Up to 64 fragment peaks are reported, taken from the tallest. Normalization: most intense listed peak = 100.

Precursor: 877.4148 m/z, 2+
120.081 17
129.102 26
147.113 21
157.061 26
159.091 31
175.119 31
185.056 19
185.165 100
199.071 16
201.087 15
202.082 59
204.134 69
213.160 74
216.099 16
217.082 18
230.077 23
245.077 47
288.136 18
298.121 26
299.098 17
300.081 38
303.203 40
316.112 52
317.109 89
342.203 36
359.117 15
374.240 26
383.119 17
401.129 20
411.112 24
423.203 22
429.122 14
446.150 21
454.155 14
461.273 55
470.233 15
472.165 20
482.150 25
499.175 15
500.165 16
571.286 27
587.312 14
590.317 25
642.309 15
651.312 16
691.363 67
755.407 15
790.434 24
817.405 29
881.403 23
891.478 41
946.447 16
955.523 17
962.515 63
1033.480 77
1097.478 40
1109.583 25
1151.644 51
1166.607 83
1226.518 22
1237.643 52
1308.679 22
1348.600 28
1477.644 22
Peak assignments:
147.113	y1 +K
204.134	y2 +G
303.203	y3 +V
374.240	y4 +A
461.273	y5 +S
590.317	y6 +E
691.363	y7 +T
790.434	y8 +V
891.478	y9 +T
962.515	y10 +A
1109.583	y11 +F
1166.607	y12 +G
1237.643	y13 +A
1308.679	y14 +A
202.082	b2 +SN
317.109	b3 +D
446.150	b4 +E
129.102	y1-H2O
185.056	b2-NH3
299.098	b3-H2O
300.081	b3-NH3
429.122	b4-NH3
499.175	b5-H2O
500.165	b5-NH3
199.071	internal ES-H2O
201.087	internal EA
217.082	internal ES
230.077	internal ND
245.077	internal DE
316.112	internal DEA
359.117	internal NDE
120.081	imm. F
Assignment: SNDEAAGFATVTESAVGK
How sure: 99%
Chemical formula: C73H116N20O30; Precursor error: -0.9 ppm; Backbone bonds with an ion: 16 of 17; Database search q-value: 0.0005; Neutral mass: 1752.815 Da

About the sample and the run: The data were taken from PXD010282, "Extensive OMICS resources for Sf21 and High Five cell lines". The study's record names Spodoptera frugiperda and Trichoplusia ni. Sample conditions: strain: Sf21; material: cells; extract: tryptic peptides, high pH reversed-phase prefractionated; method: MaxQuant Andromeda peak list, HCD FTMS. The sample was digested using trypsin. The software merged each recognised isotope cluster into one peak at charge 1.